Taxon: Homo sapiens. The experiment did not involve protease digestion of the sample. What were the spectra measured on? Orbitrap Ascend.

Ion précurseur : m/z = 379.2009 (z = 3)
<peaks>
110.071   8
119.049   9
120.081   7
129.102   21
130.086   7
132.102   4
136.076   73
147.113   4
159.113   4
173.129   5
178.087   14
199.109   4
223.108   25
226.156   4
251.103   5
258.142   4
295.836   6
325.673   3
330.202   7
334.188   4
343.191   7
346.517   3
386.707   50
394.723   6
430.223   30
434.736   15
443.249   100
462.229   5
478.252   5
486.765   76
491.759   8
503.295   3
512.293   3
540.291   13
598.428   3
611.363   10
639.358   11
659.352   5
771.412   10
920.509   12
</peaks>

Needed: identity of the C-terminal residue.
Leucine or isoleucine, i.e. L/I.

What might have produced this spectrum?
1. YSPERQRSL [99%]

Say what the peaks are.
132.102 y1
136.076 immonium Y
223.108 a2
251.103 b2
295.836 y7+++
330.202 y5++
394.723 y6++
434.736 y7-NH3++
443.249 y7++
478.252 y8-NH3++
486.765 y8++
503.295 y4
771.412 y6-NH3